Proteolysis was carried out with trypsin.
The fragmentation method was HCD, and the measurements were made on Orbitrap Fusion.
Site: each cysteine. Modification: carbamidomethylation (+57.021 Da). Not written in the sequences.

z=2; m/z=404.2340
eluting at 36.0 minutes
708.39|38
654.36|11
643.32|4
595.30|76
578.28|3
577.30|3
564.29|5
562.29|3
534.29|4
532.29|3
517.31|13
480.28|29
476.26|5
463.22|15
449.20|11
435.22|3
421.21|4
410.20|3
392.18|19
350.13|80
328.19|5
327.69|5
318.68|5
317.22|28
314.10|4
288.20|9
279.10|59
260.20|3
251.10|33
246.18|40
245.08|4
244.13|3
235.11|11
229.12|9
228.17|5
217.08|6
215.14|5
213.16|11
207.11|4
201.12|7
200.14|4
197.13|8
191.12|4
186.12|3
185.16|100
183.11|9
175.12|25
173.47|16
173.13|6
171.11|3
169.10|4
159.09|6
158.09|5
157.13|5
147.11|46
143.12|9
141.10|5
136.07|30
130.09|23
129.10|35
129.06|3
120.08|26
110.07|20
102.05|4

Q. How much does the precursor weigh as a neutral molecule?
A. Neutral mass = 2 × (m/z − 1.00728) = 806.453 Da.

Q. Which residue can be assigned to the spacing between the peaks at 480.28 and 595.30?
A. It works out to 115.02, which fits aspartate (D) (residue mass 115.03).

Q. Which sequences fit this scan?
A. VIDYAVK (confidence 99%)

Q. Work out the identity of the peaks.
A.
* 185.16 = a2
* 350.13 = int. DYA
* 595.30 = y5
* 279.10 = int. DY
* 147.11 = y1
* 246.18 = y2
* 708.39 = y6
* 129.10 = y1-H2O
* 251.10 = int. DY-CO
* 136.07 = imm(Y)
* 480.28 = y4
* 317.22 = y3
* 130.09 = y1-NH3
* 392.18 = int. IDY
* 463.22 = int. IDYA
* 235.11 = int. YA
* 213.16 = b2
* 449.20 = int. DYAV
* 229.12 = int. ID
* 143.12 = int. AV-CO
* 201.12 = int. ID-CO
* 328.19 = b3
* 228.17 = y2-H2O
* 207.11 = int. YA-CO
* 534.29 = a5
* 578.28 = y5-NH3
* 562.29 = b5
* 577.30 = y5-H2O
* 171.11 = int. AV

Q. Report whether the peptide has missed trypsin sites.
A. None present.